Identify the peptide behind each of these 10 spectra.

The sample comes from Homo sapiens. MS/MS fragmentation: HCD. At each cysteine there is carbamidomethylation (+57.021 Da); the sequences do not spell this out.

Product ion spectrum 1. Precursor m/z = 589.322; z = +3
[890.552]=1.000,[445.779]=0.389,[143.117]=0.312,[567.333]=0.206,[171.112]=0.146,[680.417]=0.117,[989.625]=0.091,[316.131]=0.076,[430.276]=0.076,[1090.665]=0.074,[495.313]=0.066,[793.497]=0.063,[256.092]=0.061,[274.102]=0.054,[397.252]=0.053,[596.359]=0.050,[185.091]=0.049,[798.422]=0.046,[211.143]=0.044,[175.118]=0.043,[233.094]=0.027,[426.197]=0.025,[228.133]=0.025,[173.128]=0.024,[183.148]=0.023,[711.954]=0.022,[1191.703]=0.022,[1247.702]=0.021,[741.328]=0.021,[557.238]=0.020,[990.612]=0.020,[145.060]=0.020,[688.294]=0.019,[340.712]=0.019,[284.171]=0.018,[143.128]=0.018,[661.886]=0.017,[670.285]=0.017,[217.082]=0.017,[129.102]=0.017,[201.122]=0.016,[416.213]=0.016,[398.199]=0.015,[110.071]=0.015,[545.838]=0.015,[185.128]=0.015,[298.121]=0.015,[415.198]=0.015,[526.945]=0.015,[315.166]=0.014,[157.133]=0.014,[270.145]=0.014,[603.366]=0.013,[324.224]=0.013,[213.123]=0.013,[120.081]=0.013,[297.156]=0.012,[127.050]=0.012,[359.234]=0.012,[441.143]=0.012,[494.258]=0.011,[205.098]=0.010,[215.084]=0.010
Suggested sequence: GLGSEMTTVPLLHAAIR
ID confidence: very high
What each peak is:
890.552: y8
445.779: y8^2
143.117: a2
567.333: y5
171.112: b2
680.417: y6
989.625: y9
430.276: y4
1090.665: y10
495.313: y9^2
793.497: y7
256.092: int(GSE-18)
274.102: int(GSE)
397.252: y7^2
596.359: y11^2
798.422: y15^2
211.143: int(PL)
175.118: y1
233.094: int(MT)
426.197: b5-18
228.133: b3
173.128: int(TV-28)
183.148: int(PL-28)
1191.703: y11
557.238: b6-18
145.060: int(GS)
340.712: y6^2
284.171: y5^2
661.886: y12^2
217.082: int(SE)
201.122: int(TV)
110.071: immonium H
545.838: y10^2
185.128: int(AI)
315.166: b4
157.133: int(AI-28)
324.224: int(PLL)
297.156: b4-18
127.050: int(GS-18)
359.234: y3
205.098: int(MT-28)
215.084: int(MT-18)

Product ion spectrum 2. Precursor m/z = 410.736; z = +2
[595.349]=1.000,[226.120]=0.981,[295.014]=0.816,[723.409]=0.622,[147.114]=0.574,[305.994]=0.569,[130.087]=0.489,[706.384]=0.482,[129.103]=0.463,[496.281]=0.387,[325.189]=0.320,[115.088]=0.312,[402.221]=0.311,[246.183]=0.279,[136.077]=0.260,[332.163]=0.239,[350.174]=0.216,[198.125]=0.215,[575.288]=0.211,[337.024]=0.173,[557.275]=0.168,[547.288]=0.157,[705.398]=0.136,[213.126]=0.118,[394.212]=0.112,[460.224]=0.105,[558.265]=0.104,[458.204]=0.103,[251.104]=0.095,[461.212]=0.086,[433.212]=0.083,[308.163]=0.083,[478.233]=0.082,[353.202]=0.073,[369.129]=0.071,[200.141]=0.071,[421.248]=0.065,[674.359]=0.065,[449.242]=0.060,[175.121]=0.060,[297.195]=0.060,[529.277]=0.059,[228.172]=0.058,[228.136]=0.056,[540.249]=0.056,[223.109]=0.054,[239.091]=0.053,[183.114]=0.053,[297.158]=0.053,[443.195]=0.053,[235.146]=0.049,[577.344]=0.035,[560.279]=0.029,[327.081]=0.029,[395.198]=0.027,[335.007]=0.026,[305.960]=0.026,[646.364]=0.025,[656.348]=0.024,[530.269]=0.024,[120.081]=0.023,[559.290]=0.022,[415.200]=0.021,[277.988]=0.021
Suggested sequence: PQVSYVK
ID confidence: very high
What each peak is:
595.349: y5
226.120: b2
723.409: y6
147.114: y1
130.087: y1-17
706.384: y6-17
129.103: y1-18
496.281: y4
325.189: b3
402.221: precursor-17^2
246.183: y2
136.077: immonium Y
332.163: int(VSY-18)
350.174: int(VSY)
198.125: a2
575.288: b5
557.275: b5-18
547.288: a5
705.398: y6-18
394.212: b4-18
558.265: b5-17
251.104: int(SY)
308.163: b3-17
478.233: int(QVSY)
353.202: y6-18^2
200.141: int(QV-28)
674.359: b6
449.242: int(VSYV)
297.195: a3
228.172: y2-18
228.136: int(QV)
223.109: int(SY-28)
577.344: y5-18
395.198: b4-17
646.364: a6
656.348: b6-18

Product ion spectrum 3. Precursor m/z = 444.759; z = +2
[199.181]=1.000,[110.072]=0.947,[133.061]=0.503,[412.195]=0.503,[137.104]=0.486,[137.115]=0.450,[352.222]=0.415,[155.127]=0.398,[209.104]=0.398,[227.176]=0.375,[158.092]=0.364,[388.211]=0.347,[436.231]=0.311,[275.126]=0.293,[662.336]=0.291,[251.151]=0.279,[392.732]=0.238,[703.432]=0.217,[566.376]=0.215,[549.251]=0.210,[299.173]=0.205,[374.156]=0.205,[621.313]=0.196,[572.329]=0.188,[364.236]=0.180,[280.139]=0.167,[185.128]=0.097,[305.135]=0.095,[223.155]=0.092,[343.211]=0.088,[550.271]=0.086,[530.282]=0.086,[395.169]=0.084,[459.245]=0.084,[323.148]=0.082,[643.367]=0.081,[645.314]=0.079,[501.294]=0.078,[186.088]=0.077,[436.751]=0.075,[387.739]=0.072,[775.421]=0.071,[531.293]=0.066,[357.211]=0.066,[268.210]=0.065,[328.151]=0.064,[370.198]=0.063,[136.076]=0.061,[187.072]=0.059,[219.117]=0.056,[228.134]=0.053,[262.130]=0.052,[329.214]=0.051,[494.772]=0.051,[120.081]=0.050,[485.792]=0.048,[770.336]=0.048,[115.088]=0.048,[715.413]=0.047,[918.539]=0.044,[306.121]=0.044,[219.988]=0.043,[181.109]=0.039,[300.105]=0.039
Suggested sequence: ILLHHAAN
ID confidence: very high
What each peak is:
199.181: a2
110.072: immonium H
133.061: y1
412.195: y4
209.104: int(HA)
227.176: b2
388.211: y7^2
275.126: y5^2
662.336: y6
251.151: int(LH)
549.251: y5
364.236: int(LLH)
280.139: int(HAA)
223.155: int(LH-28)
343.211: b6^2
395.169: y4-17
459.245: int(LHHA)
645.314: y6-17
501.294: int(LLHH)
186.088: y2-18
775.421: y7
187.072: y2-17
181.109: int(HA-28)

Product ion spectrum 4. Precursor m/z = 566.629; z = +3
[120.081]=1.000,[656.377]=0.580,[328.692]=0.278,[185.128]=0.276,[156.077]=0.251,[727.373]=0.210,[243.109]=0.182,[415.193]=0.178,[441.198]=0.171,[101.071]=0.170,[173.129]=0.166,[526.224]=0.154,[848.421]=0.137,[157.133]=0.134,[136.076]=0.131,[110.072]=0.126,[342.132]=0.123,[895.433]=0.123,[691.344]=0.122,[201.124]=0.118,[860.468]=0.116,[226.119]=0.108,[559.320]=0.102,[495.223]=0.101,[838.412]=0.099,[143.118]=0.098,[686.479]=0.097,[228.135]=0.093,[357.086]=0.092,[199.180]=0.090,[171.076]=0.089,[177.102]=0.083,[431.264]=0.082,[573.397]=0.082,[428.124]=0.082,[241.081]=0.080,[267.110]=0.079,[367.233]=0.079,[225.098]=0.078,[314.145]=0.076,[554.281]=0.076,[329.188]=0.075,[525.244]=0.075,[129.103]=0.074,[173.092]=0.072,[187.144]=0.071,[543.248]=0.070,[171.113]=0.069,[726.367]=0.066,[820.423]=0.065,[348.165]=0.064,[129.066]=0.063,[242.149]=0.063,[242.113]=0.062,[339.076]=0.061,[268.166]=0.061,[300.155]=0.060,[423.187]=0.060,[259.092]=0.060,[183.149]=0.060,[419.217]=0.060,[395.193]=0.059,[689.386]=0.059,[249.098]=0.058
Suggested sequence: EETVLATVQALQTASH
ID confidence: high
What each peak is:
156.077: y1
727.373: y7
243.109: y2
415.193: y4
441.198: b4-18
101.071: immonium Q
526.224: y5-17
110.072: immonium H
342.132: b3-18
838.412: y8-17
241.081: b2-18
225.098: y2-18
314.145: y3
554.281: b5-18
525.244: y5-18
543.248: y5
726.367: b7-18
259.092: b2
419.217: y8-18^2

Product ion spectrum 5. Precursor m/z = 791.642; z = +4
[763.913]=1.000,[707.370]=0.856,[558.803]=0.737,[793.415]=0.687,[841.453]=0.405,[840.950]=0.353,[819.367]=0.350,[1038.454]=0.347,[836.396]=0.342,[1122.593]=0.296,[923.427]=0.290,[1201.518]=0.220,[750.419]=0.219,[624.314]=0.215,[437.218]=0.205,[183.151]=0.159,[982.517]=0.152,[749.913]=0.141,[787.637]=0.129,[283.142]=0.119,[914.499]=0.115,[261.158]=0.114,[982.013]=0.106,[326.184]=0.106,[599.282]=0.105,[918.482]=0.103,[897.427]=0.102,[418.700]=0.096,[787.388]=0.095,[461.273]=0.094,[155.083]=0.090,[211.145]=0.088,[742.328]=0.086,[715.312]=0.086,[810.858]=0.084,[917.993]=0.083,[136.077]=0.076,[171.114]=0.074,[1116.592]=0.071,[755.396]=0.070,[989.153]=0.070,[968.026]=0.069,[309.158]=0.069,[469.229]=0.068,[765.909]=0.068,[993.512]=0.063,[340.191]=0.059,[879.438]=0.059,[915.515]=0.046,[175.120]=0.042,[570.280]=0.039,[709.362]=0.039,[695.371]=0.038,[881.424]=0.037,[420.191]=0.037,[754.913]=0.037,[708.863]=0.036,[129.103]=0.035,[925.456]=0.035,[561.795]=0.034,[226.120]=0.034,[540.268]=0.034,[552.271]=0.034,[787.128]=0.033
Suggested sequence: RTPPARPPQDPAEIPGPGQYDSPDANTYR
ID confidence: high
What each peak is:
763.913: b14^2
707.370: b13^2
558.803: b10^2
841.453: b16^2 M+1
840.950: b16^2
819.367: y15^2
1038.454: y9
836.396: y7
923.427: y8
1201.518: y10
624.314: y5
437.218: int(PGPGQ)
183.151: int(IP-28)
982.517: b19^2 M+1
787.637: precursor-17^4 M+1
283.142: int(PGQ)
982.013: b19^2
418.700: y7^2
787.388: precursor-17^4
155.083: int(PG)
211.145: int(IP)
742.328: y13^2
810.858: y15-17^2
917.993: b18^2
136.077: immonium Y
1116.592: b10
755.396: b14-17^2
309.158: int(PGPG)
340.191: int(EIP)
175.120: y1
709.362: b20^3
754.913: b14-18^2
226.120: int(PQ)
787.128: precursor-18^4

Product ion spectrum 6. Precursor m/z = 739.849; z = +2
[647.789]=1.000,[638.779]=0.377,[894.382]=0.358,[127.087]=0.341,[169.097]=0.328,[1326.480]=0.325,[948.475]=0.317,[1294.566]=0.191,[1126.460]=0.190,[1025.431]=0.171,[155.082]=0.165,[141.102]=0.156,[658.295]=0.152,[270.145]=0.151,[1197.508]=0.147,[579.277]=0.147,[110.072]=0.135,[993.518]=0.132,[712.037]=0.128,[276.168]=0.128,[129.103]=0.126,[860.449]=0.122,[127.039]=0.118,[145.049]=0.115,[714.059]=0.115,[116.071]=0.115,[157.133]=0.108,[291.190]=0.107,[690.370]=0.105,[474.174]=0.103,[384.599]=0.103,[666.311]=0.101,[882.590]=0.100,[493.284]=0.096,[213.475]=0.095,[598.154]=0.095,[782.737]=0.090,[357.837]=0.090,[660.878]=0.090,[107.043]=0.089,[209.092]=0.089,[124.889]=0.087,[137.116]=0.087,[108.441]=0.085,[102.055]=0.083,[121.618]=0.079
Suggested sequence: ALPATMNNSSSETR
ID confidence: very high
What each peak is:
647.789: y12^2
638.779: y12-18^2
894.382: y8
1294.566: y12
1126.460: y10
1025.431: y9
270.145: int(PAT)
1197.508: y11
579.277: y5
276.168: y2
157.133: a2
666.311: y6
102.055: immonium E

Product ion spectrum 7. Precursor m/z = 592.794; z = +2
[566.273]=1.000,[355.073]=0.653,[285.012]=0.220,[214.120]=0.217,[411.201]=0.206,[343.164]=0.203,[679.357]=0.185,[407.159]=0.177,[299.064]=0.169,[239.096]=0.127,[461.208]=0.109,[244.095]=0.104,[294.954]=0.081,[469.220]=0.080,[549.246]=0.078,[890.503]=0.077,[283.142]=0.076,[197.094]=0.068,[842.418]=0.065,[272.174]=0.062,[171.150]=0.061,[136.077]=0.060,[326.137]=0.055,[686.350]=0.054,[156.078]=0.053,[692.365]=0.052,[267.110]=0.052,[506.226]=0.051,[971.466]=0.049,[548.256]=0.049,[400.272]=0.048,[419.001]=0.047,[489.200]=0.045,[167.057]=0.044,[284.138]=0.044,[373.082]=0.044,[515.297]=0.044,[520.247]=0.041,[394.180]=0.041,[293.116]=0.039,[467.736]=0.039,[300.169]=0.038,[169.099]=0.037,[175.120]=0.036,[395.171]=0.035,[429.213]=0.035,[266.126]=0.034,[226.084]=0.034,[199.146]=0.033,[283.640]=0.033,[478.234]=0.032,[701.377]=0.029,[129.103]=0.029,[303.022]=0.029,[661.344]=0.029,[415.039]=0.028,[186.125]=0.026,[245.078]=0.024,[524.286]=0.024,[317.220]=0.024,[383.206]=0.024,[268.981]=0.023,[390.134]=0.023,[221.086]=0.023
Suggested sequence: VNEYLPGQQH
ID confidence: very high
What each peak is:
566.273: y5
214.120: b2
411.201: int(PGQQ)
343.164: b3
679.357: y6
407.159: int(NEY)
244.095: int(NE)
469.220: y4
549.246: y5-17
283.142: int(PGQ)
197.094: b2-17
842.418: y7
136.077: immonium Y
326.137: b3-17
156.078: y1
267.110: y2-17
506.226: b4
971.466: y8
489.200: b4-17
284.138: y2
520.247: int(NEYL)
293.116: int(EY)
395.171: y3-17
266.126: y2-18
226.084: int(NE-18)
283.640: y5^2
478.234: a4
186.125: a2

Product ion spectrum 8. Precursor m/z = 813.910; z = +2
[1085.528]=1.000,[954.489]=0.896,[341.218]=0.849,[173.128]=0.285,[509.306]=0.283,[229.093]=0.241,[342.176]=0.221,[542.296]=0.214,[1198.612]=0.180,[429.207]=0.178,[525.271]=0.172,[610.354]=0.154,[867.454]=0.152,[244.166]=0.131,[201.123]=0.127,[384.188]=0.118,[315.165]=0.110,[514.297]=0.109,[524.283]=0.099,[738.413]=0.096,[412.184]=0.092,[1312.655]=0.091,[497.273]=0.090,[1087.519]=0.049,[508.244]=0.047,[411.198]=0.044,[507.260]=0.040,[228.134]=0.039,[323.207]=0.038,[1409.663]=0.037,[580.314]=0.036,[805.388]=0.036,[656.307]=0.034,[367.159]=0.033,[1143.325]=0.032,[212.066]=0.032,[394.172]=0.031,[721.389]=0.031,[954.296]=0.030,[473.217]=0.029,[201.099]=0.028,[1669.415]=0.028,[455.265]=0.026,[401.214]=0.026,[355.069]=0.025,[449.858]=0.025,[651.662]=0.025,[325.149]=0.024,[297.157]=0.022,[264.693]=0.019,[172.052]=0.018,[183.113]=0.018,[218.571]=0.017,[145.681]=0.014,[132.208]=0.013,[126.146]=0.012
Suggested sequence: SINNLMSEQTPAPPK
ID confidence: very high
What each peak is:
1085.528: y10
954.489: y9
341.218: y3
173.128: a2
509.306: y5
229.093: int(NN)
342.176: int(INN)
542.296: b5
1198.612: y11
429.207: b4
525.271: b5-17
610.354: y6
867.454: y8
244.166: y2
201.123: b2
315.165: b3
514.297: a5
524.283: b5-18
738.413: y7
412.184: b4-17
1312.655: y12
411.198: b4-18
228.134: int(IN)
323.207: y3-18
1409.663: y13-17
656.307: b6-17
721.389: y7-17
473.217: int(NNLM)
201.099: int(NN-28)
401.214: a4
297.157: b3-18
183.113: b2-18

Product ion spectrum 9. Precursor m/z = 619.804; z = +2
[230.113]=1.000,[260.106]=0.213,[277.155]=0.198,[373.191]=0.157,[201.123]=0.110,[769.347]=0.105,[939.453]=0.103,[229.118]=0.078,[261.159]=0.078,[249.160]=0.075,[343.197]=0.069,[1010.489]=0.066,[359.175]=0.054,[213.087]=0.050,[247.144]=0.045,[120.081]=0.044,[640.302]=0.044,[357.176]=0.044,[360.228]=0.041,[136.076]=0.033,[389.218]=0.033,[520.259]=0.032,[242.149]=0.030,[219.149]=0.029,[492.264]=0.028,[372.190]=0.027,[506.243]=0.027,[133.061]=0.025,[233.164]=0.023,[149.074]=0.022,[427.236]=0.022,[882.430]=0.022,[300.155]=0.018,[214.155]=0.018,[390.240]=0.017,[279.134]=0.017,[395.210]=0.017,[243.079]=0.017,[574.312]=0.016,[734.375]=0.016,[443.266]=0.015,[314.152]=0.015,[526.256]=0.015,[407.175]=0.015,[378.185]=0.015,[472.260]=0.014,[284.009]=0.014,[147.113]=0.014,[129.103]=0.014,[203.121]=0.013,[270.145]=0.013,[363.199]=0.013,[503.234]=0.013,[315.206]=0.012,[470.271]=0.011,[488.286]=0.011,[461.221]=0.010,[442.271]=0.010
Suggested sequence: DLAGIENYTSR
ID confidence: very high
What each peak is:
201.123: a2
769.347: y6
939.453: y8
229.118: b2
1010.489: y9
640.302: y5
357.176: b4
136.076: immonium Y
242.149: int(LAG)
882.430: y7
300.155: b3
526.256: y4
363.199: y3
461.221: y8-18^2

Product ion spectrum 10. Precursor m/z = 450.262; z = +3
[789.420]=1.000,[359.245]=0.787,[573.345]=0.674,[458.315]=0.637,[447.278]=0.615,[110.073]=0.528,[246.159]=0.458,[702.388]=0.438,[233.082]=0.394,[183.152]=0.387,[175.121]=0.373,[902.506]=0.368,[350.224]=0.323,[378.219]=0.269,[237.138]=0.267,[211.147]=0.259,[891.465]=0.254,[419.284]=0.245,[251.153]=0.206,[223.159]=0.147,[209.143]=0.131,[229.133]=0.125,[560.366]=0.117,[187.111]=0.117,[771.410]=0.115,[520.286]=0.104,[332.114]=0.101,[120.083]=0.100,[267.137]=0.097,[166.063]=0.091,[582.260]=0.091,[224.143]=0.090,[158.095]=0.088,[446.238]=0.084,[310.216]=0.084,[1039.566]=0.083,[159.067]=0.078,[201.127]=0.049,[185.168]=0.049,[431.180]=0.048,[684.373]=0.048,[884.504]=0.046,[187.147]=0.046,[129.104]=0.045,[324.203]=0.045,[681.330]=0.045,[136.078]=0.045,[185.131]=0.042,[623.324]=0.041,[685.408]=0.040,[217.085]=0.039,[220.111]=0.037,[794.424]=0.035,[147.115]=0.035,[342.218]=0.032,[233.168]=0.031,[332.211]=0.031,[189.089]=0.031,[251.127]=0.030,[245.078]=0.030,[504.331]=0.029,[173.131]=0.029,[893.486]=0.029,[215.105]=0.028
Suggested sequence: PLVHLSEDVIAR
ID confidence: very high
What each peak is:
789.420: y7
359.245: y3
573.345: y5
458.315: y4
447.278: b4
110.073: immonium H
246.159: y2
702.388: y6
183.152: a2
175.121: y1
902.506: y8
350.224: int(LVH)
237.138: int(VH)
211.147: b2
891.465: b8
419.284: a4
251.153: int(HL)
223.159: int(HL-28)
209.143: int(VH-28)
229.133: y2-17
560.366: b5
187.111: int(DV-28)
771.410: y7-18
520.286: y9^2
332.114: int(SED)
224.143: b4^2
158.095: y1-17
446.238: b8^2
310.216: b3
1039.566: y9
201.127: int(LS)
431.180: int(SEDV)
684.373: y6-18
884.504: y8-18
324.203: b6^2
185.131: int(IA)
217.085: int(SE)
342.218: y3-17
189.089: int(SE-28)
245.078: int(ED)
173.131: int(LS-28)
215.105: int(DV)